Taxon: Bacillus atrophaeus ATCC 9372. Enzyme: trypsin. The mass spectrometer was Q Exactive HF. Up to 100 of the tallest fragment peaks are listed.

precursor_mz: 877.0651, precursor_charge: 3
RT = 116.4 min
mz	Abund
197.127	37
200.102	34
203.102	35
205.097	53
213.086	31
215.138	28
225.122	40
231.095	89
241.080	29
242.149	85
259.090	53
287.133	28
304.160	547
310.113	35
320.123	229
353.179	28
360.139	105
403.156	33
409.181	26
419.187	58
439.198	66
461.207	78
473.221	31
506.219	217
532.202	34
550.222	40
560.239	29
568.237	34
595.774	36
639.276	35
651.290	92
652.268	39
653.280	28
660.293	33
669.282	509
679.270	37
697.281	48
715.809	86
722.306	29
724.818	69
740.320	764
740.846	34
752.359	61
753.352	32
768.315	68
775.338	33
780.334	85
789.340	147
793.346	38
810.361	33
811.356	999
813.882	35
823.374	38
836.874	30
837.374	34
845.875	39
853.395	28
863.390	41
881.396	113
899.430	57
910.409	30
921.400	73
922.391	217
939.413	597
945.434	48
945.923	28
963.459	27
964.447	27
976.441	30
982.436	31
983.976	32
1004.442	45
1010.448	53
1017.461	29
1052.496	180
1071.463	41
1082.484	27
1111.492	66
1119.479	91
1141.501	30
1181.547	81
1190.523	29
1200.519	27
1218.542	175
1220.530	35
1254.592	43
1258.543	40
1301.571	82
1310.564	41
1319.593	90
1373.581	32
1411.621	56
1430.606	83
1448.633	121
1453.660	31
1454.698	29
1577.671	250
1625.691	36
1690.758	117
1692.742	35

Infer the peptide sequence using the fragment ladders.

In neutral form, the 3+ precursor at m/z 877.0651 has a mass of 2628.173 Da.

y series, C-terminal residue first, counted from water plus a proton (19.018):
y2 304.160: +285.142 = possibly E + R, or V + W
y3 419.187: +115.027 = D
y4 506.219: +87.032 = S
y5 669.282: +163.063 = Y
y6 740.320: +71.038 = A
y7 811.356: +71.036 = A
y8 939.413: +128.057 = Q
y9 1052.496: +113.083 = L/I
y10 1181.547: +129.051 = E
y12 1411.621: +230.074 = possibly E + T
From the final y ion to the whole peptide (MH+): 1217.56 = an unread stretch

b series, N-terminal residue first, counted from a proton (1.007):
b2 205.097: +204.090 = possibly F + G
b3 320.123: +115.026 = D
b5 568.237: +248.114 = possibly F + T
b6 697.281: +129.044 = E
b7 810.361: +113.080 = L/I
b9 1004.442: +194.081 = possibly G + H
b10 1119.479: +115.037 = D
b11 1218.542: +99.063 = V
b12 1319.593: +101.051 = T
b13 1448.633: +129.040 = E
b14 1577.671: +129.038 = E
b15 1690.758: +113.087 = L/I

That gives {204.090}D{248.114}EL{194.081}DVTEELQAAYSD{285.142}; these steps do not settle the rest. L = Leu or Ile.

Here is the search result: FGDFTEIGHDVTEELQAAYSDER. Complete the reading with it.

- FG: calculated 204.090, observed 204.090
- FT: calculated 248.116, observed 248.114
- GH: calculated 194.080, observed 194.081
- ER: calculated 285.144, observed 285.142
The peptide's calculated mass is 2628.162 Da.

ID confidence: 99%
Fragment annotation:
304.160 → y_2
419.187 → y_3
506.219 → y_4
669.282 → y_5
740.320 → y_6
811.356 → y_7
939.413 → y_8
1052.496 → y_9
1181.547 → y_10
1411.621 → y_12
910.409 → y_16(2+)
205.097 → b_2
320.123 → b_3
568.237 → b_5
697.281 → b_6
810.361 → b_7
1004.442 → b_9
1119.479 → b_10
560.239 → b_10(2+)
1218.542 → b_11
1319.593 → b_12
660.293 → b_12(2+)
1448.633 → b_13
724.818 → b_13(2+)
1577.671 → b_14
789.340 → b_14(2+)
1690.758 → b_15
845.875 → b_15(2+)
945.434 → b_17(2+)
287.133 → y_2-NH3
722.306 → y_6-H2O
793.346 → y_7-H2O
921.400 → y_8-H2O
922.391 → y_8-NH3
461.207 → y_8-H2O(2+)
550.222 → b_5-H2O
679.270 → b_6-H2O
1200.519 → b_11-H2O
1301.571 → b_12-H2O
651.290 → b_12-H2O(2+)
1430.606 → b_13-H2O
715.809 → b_13-H2O(2+)
780.334 → b_14-H2O(2+)
836.874 → b_15-H2O(2+)
200.102 → internal QA
203.102 → internal TE-CO
213.086 → internal TE-H2O
231.095 → internal TE
241.080 → internal EE-H2O
242.149 → internal LQ
259.090 → internal EE
310.113 → internal GHD
360.139 → internal TEE
409.181 → internal GHDV
473.221 → internal TEEL
837.374 → b_15-H2O(2+) iso1